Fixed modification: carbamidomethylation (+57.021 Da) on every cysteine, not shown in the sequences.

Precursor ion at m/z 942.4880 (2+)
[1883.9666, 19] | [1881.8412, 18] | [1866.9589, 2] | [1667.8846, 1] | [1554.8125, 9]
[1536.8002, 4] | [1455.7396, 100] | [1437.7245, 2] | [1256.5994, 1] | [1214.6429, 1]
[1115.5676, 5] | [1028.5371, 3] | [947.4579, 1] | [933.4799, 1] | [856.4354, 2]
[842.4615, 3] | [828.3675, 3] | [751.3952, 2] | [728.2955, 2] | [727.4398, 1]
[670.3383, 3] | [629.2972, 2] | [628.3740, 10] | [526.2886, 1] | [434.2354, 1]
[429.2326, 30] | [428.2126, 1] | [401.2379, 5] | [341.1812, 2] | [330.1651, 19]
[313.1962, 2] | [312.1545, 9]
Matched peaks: 628.37: y6; 727.44: y7 +V; 842.46: y8 +D; 1028.54: y10 +GE; 1115.57: y11 +S; 1214.64: y12 +V; 1455.74: y15 +PGS; 1554.81: y16 +V; 1667.88: y17 +L; 330.17: b3 +DTL; 429.23: b4 +V; 526.29: b5 +P; 670.34: b7 +GS; 856.44: b9 +VS; 1256.60: b13; 1437.72: y15-H2O; 1536.80: y16-H2O; 312.15: b3-H2O; 751.40: b8-H2O; 401.24: a4; 933.48: prec-H2O 2+; 1883.97: prec; 341.18: internal-VPGS; 428.21: internal-PGSVS
Peptide matches:
#1 DTLVPGSVSGEDVPLTAAR, 99%
Modifications: none | Monoisotopic mass: 1882.9636 Da | Error: -1.2 ppm | Matched intensity: 89% | Backbone bonds with an ion: 10 of 18 | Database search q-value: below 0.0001 | Protein match: 4-hydroxy-3-methylbut-2-en-1-yl diphosphate synthase (flavodoxin) (ispG, B2UKT9) | Residues: 426-444 | Species: Akkermansia muciniphila | Order taken from the database: D1-T2, G6-S7, G10-E11, P14-R19

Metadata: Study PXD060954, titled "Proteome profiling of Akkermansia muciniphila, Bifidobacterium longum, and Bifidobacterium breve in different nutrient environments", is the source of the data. Species: Akkermansia muciniphila ATCC BAA-835. The proteins were cleaved with trypsin. The data come from timsTOF Pro.